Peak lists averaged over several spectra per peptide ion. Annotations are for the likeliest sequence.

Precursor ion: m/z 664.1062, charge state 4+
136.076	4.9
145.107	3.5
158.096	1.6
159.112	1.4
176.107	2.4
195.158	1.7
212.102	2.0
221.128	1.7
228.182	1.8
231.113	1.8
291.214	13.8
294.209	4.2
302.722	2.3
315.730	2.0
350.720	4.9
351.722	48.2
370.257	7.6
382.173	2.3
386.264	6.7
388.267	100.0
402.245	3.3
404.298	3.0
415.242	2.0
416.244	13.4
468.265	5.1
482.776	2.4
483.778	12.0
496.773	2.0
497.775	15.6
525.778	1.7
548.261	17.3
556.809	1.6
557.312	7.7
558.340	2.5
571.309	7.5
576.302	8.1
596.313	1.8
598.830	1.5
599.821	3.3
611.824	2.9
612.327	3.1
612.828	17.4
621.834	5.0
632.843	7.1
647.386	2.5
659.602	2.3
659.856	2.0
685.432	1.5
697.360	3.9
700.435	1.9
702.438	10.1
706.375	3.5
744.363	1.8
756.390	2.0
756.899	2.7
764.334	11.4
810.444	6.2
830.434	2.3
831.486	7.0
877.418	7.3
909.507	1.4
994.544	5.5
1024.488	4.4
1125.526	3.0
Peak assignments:
y1: 291.214
y2: 388.267
y5++: 468.265
y6++: 525.778
y7++: 576.302
y8++: 632.843
y9++: 706.375
y10++: 756.899
y11++: 830.434
b3++: 294.209
b4: 702.438
b4++: 351.722
b5: 831.486
b5++: 416.244
b6: 994.544
b6++: 497.775
b7++: 571.309
b8++: 621.834
y2-H2O: 370.257
b8-H2O++: 612.828
precursor-H2O++++: 659.602
int. DC(+57.02)K(+144.10): 548.261
Y immonium: 136.076
cleaved tag: 145.107
precursor-H2O++++ 13C: 659.856
Best candidate: (+144.10)-K(+144.10)IGDEYFTFITDC(+57.02)K(+144.10)DPK(+144.10)
Assignment confidence: 0.99
Not ruled out: -

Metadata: Sample source (organism): Plasmodium falciparum. Fragmentation used: HCD.